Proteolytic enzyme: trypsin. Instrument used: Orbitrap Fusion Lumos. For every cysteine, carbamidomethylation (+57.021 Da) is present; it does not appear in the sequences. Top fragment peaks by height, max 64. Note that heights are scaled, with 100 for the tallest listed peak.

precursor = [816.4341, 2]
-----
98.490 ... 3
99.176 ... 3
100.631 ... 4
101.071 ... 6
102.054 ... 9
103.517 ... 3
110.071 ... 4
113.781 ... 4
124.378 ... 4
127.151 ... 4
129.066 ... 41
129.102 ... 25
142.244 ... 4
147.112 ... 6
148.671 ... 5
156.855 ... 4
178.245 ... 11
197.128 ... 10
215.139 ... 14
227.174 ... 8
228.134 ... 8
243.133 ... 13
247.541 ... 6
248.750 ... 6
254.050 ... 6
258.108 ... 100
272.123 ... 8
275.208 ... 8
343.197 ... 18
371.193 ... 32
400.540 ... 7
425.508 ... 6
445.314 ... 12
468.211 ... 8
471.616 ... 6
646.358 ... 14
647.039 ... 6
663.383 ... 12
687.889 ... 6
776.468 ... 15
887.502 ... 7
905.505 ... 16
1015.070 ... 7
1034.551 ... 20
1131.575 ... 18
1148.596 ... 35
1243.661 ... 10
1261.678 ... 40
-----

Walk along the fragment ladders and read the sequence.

Converting the precursor at m/z 816.4341 (2+) to neutral mass gives 1630.854 Da.

y series (read from the C-terminus; start 19.018, water plus a proton):
y1 147.112: +128.094 = K
y2 275.208: +128.096 = K
y4 445.314: +170.106 = a gap, perhaps A + V, or G + L/I
y ion 663.383: +218.069 = a gap, perhaps A + M(+15.99), or M + S
y ion 776.468: +113.085 = L/I
y ion 905.505: +129.037 = E
y ion 1034.551: +129.046 = E
y ion 1148.596: +114.045 = N
y ion 1261.678: +113.082 = L/I
Difference between MH+ and the last y ion: 370.18 = a gap (residues unknown)

b series, reading in from the N-terminus, initial value a proton (1.007):
b ion 129.066: +128.059 = a gap, perhaps Q, or A + G
b ion 258.108: +129.042 = E
b ion 371.193: +113.085 = L/I

The steps fix [128.059]ELLNEEL[218.069][170.106]KK, where a mass stands for residues that they leave open. Leu and Ile weigh the same, so both are written L.

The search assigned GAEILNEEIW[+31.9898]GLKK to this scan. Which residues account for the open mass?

GA accounts for the 128.059 gap (calc. 128.059).
W[+31.9898] accounts for the 218.069 gap (calc. 218.069).
GL accounts for the 170.106 gap (calc. 170.106).
Peptide mass: 1630.857 Da (calculated).

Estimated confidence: good, 90%
Fragment annotation: 101.071 is a(2), 102.054 is imm(E), 129.066 is b(2), 129.102 is y(1)-H2O, 147.112 is y(1), 215.139 is internal EI-CO, 227.174 is internal IL, 228.134 is internal LN, 243.133 is internal EI, 258.108 is b(3), 275.208 is y(2), 343.197 is a(4), 371.193 is b(4), 445.314 is y(4), 646.358 is y(5)-NH3, 663.383 is y(5), 687.889 is y(11)++, 776.468 is y(6), 887.502 is y(7)-H2O, 905.505 is y(7), 1034.551 is y(8), 1131.575 is y(9)-NH3, 1148.596 is y(9), 1243.661 is y(10)-H2O, 1261.678 is y(10)